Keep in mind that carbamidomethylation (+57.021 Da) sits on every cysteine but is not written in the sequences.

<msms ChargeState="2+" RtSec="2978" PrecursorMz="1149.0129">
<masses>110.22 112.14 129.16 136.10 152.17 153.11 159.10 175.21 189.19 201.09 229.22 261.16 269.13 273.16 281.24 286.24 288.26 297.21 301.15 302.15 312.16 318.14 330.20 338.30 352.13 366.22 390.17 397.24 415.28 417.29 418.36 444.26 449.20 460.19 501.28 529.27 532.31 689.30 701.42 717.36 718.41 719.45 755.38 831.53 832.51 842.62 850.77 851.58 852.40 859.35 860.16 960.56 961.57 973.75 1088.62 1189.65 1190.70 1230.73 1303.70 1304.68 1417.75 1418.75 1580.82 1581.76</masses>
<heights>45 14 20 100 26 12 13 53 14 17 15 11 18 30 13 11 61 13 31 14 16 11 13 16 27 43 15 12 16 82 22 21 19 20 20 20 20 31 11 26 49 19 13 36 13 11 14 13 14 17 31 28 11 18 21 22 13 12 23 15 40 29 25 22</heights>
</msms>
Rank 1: MGYPMHYNNTQEIWDELR - 99%
Modified residues: none; Elemental formula: C101H145N27O31S2; Calculated mass: 2296.0041 Da; Bonds covered: 15 of 17; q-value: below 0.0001; Taxon: Escherichia coli; Order taken from the database: M1-G2, M5-H6
Marked peaks:
136.10: imm Y
417.29: y(3)
288.26: y(2)
175.21: y(1)
718.41: y(5)
110.22: imm H
1417.75: y(11)
831.53: y(6)
689.30: a(6)
1418.75: y(11) isotope
960.56: y(7)
352.13: b(3)
717.36: b(6)
1580.82: y(12)
1303.70: y(10)
1189.65: y(9)
1581.76: y(12) isotope
418.36: y(3) isotope
1088.62: y(8)
532.31: y(4)
719.45: y(5) isotope
449.20: b(4)
973.75: y(15)²⁺
1304.68: y(10) isotope
852.40: a(7)
189.19: b(2)
832.51: y(6) isotope
1190.70: y(9) isotope
159.10: imm W
961.57: y(7) isotope
701.42: y(5)-NH3

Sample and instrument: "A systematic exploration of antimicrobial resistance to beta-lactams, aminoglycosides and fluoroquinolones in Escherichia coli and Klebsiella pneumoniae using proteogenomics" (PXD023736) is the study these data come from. Origin (species): Escherichia coli. Overnight Mueller-Hinton II broth cultures pelleted; lysis in deoxycholate buffer with heat and sonication, reduction, alkylation, acetone precipitation, trypsin digestion; nano-LC C18 90-min gradient, Orbitrap Fusion Lumos DDA, HCD with ion trap MS/MS. Sample details: material: cell pellet; medium: Mueller-Hinton II broth; time: overnight culture. Digestion: trypsin. Instrument: Orbitrap Fusion Lumos, HCD. Fragment tolerance: 0.5 m/z.